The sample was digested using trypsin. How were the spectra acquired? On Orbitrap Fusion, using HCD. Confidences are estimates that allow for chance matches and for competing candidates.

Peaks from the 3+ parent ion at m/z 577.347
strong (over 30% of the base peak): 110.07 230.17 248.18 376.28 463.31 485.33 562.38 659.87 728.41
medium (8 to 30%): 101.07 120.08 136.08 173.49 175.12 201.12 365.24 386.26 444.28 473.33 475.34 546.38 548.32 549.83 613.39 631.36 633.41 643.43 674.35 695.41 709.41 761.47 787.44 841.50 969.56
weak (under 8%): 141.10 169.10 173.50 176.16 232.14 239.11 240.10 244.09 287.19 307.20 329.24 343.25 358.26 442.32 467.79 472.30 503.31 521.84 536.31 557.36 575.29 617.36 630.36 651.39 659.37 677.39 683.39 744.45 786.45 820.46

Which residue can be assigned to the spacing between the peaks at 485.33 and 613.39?
The separation is 128.06, consistent with glutamine (Q) at residue mass 128.06.

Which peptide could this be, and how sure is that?
(tmt)-GVVQDLQQAVSK(tmt) (99%)

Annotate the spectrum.
101.07 is Imm-Q, 230.17 is intact tag, 244.09 is int QD, 287.19 is b1+, 358.26 is a2+, 376.28 is y1+, 386.26 is b2+, 463.31 is y2+, 485.33 is b3+, 562.38 is y3+, 613.39 is b4+, 633.41 is y4+, 728.41 is b5+, 744.45 is y5-NH3+, 761.47 is y5+, 841.50 is b6+, 969.56 is b7+

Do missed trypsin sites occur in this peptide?
No.

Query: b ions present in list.
b1, b2, b3, b4, b5, b6 and b7.

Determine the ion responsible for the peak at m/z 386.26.
It is b2+ at m/z 386.26: the first 2 residues (GV), charge 1+.